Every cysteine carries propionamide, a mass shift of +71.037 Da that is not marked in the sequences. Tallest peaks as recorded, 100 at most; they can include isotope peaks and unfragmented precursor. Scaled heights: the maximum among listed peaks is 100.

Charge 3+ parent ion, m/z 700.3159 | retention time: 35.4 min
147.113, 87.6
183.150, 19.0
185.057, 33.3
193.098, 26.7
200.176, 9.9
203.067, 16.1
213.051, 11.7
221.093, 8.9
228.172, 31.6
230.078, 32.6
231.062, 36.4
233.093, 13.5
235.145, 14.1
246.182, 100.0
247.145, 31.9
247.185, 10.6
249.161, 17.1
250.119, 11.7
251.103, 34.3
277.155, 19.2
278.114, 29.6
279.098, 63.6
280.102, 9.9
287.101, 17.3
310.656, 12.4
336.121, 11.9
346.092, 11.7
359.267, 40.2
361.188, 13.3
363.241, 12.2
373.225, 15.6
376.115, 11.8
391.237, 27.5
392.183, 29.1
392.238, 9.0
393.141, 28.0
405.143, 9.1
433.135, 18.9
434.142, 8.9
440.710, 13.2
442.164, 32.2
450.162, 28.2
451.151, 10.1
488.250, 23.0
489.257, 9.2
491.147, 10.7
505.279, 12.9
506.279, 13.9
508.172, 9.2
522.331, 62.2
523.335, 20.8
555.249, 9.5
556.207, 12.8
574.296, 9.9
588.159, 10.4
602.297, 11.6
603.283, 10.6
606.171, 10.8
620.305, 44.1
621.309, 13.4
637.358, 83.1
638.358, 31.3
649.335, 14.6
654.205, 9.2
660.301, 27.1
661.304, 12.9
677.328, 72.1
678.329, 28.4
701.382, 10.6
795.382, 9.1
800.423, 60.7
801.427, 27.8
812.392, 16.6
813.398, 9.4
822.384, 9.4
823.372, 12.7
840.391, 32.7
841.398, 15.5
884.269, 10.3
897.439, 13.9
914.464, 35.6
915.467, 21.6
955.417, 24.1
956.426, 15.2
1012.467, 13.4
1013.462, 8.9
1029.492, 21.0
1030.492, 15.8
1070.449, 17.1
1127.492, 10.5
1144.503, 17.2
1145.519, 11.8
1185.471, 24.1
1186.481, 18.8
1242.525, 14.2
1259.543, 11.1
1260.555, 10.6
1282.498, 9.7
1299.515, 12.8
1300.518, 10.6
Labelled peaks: {"147.11": "y1 +K", "246.18": "y2 +V", "359.27": "y3 +I", "522.33": "y4 +Y", "637.36": "y5 +D", "800.42": "y6 +Y", "914.46": "y7 +N", "1029.49": "y8 +D", "1259.54": "y10 +DD", "228.17": "b2 +KV", "391.24": "b3 +Y", "505.28": "b4 +N", "620.31": "b5 +D", "310.66": "b5(2+)", "677.33": "b6 +G", "840.39": "b7 +Y", "955.42": "b8 +D", "1070.45": "b9 +D", "1185.47": "b10 +D", "1299.52": "b11 +N", "897.44": "y7-NH3", "1012.47": "y8-NH3", "1127.49": "y9-NH3", "1242.53": "y10-NH3", "373.23": "b3-H2O", "488.25": "b4-NH3", "602.30": "b5-H2O", "603.28": "b5-NH3", "660.30": "b6-NH3", "822.38": "b7-H2O", "823.37": "b7-NH3", "1282.50": "b11-NH3", "200.18": "a2", "363.24": "a3", "649.34": "a6", "812.39": "a7", "193.10": "int. GY-CO", "203.07": "int. DD-CO", "221.09": "int. GY", "230.08": "int. ND", "231.06": "int. DD", "249.16": "int. YI-CO", "250.12": "int. YN-CO", "251.10": "int. YD-CO", "277.16": "int. YI", "278.11": "int. YN", "279.10": "int. YD", "287.10": "int. NDG", "336.12": "int. DGY", "346.09": "int. DDD", "392.18": "int. DYI", "393.14": "int. YND", "442.16": "int. YDY", "450.16": "int. YNDG", "451.15": "int. DGYD", "508.17": "int. DDNY", "555.25": "int. YDYI", "556.21": "int. NYDY", "247.19": "y2+i", "280.10": "int. YD+i", "392.24": "b3+i", "489.26": "b4-NH3+i", "523.34": "y4+i", "621.31": "b5+i", "638.36": "y5+i", "661.30": "b6-NH3+i", "678.33": "b6+i", "801.43": "y6+i", "813.40": "a7+i", "841.40": "b7+i", "915.47": "y7+i", "956.43": "b8+i", "1013.46": "y8-NH3+i", "1030.49": "y8+i", "1186.48": "b10+i", "1260.56": "y10+i", "1300.52": "b11+i"}
Call: KVYNDGYDDDNYDYIVK, very strong
Molecular formula: C94H131N21O34 | Calculated monoisotopic mass: 2097.9167 Da | Backbone bonds with an ion: 15 of 16 | Protein match: Dual specificity tyrosine-phosphorylation-regulated kinase 1A (DYRK1A, Q13627) | Observed mass: 2097.926 Da | Residues the ladder does not order: K1-V2

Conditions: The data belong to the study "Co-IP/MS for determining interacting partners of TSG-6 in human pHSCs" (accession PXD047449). This one is from Homo sapiens. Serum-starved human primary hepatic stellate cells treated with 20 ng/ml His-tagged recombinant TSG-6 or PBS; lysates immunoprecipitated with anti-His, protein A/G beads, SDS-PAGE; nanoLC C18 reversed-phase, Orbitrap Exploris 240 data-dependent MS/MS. Sample details: material: primary hepatic stellate cells; treatment: vehicle (PBS); time: 1 h; extract: anti-His tag co-immunoprecipitation. Peptides were generated by digestion with trypsin. The spectra were recorded with HCD fragmentation.